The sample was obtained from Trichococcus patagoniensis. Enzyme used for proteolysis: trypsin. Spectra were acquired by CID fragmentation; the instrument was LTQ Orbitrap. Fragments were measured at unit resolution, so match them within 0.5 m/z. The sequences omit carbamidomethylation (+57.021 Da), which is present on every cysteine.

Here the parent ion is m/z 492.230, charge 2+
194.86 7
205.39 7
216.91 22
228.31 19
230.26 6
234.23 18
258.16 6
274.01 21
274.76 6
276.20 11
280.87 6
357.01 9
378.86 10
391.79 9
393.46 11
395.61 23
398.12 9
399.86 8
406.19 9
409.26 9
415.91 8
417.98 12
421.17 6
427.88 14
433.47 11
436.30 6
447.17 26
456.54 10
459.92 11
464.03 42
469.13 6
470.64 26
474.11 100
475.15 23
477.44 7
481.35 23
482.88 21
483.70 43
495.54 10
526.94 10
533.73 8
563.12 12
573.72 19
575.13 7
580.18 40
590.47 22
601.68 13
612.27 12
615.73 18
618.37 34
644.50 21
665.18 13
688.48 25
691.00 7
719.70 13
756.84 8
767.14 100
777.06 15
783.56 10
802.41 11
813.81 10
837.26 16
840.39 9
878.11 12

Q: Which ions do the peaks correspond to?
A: 767.14 y7, 216.91 b2, 274.01 b3, 837.26 b8, 563.12 y5, 421.17 b4

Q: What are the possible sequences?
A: SEGFGMEVK
Certainty: very likely

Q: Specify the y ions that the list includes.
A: y5 and y7.